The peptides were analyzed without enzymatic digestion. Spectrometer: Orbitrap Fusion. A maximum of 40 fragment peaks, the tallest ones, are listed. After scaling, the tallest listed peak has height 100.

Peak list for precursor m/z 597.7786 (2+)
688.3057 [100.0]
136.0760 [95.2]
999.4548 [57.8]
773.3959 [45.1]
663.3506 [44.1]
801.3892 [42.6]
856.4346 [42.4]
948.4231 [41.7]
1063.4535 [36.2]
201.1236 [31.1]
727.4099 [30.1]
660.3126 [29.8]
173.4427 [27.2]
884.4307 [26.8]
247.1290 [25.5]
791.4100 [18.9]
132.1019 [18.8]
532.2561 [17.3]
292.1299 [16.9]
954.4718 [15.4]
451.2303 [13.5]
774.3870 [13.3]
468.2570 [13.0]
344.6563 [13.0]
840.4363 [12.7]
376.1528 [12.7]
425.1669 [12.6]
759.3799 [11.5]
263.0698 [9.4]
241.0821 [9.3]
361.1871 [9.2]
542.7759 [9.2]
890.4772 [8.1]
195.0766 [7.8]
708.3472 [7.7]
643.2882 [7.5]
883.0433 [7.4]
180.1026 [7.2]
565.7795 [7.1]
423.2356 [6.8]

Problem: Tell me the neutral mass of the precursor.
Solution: Multiplying (m/z − 1.00728) by 2 gives a neutral mass of 1193.543 Da.

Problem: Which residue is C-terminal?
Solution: L/I, that is, leucine or isoleucine.

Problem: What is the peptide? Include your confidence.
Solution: (pyro)-QEYQRLM(ox)DI, 99%

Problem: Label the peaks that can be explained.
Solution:
- y1, 132.1019
- y2, 247.1290
- y5, 663.3506
- y6, 791.4100
- y7, 954.4718
- b2, 241.0821
- b5, 688.3057
- b5^2+, 344.6563
- b6, 801.3892
- b7, 948.4231
- b8, 1063.4535
- y6-CH4SO, 727.4099
- y6-H2O, 773.3959
- y6-NH3, 774.3870
- y7-CH4SO, 890.4772
- b7-CH4SO, 884.4307
- b8-CH4SO, 999.4548
- a3, 376.1528
- a5, 660.3126
- precursor-CH4SO^2+, 565.7795
- internal-M(ox)D, 263.0698
- internal-YQ, 292.1299
- internal-RLM(ox)D, 532.2561
- imm Y, 136.0760

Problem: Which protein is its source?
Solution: Keratin, type I cytoskeletal 19 (KRT19, P08727), residues 361 to 369.

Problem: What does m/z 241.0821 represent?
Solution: m/z 241.0821 is assigned as b2, that is, the first 2 residues (QE), charge 1+.

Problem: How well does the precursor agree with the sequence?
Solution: The error is +3.3 ppm relative to the theoretical m/z of 597.7766.